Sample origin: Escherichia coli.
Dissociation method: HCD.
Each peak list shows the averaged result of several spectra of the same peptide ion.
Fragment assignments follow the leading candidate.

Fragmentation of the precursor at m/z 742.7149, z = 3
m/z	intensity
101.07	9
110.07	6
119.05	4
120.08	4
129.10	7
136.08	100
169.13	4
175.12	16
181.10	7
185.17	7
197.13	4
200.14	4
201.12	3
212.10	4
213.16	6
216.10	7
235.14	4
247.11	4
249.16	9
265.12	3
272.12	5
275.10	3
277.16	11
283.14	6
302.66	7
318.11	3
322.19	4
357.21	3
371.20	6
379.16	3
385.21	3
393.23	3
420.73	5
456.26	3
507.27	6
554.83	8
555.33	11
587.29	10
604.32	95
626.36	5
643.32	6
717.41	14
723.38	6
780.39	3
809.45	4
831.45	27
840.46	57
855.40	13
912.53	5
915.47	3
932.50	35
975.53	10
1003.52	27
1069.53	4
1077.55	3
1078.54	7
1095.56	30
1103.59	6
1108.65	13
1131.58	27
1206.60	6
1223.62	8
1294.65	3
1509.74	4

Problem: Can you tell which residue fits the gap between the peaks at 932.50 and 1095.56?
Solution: The spacing comes out at 163.06. That corresponds to tyrosine (Y), residue mass 163.06.

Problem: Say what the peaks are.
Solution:
mz,ion
175.12,y1
322.19,y2
393.23,y3
507.27,y4
604.32,y5
302.66,y5++
717.41,y6
831.45,y7
932.50,y8
1095.56,y9
1223.62,y10
456.26,b4
555.33,b5
626.36,b6
371.20,b7++
840.46,b8
420.73,b8++
1003.52,b9
1131.58,b10
1294.65,b11
1509.74,b13
587.29,y5-NH3
915.47,y8-NH3
1077.55,y9-H2O
1078.54,y9-NH3
1206.60,y10-NH3
723.38,b7-H2O
975.53,a9
1103.59,a10
212.10,internal PN
216.10,internal TN
247.11,internal YT-H2O
265.12,internal YT
283.14,internal PNA
379.16,internal YTN
385.21,internal VADV
101.07,imm(Q)
120.08,imm(F)
136.08,imm(Y)

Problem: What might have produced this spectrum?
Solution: LRGEVADVYQYTNIPNAFR, 0.99

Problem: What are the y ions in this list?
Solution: y1, y2, y3, y4, y5, y6, y7, y8, y9 and y10.

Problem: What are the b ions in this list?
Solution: b4, b5, b6, b7, b8, b9, b10, b11 and b13.

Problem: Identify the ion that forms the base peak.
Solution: You are looking at imm(Y) at m/z 136.08, which corresponds to the immonium ion of tyrosine.

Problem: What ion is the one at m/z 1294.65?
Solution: At m/z 1294.65: b11, corresponding to the first 11 residues (LRGEVADVYQY), charge 1+.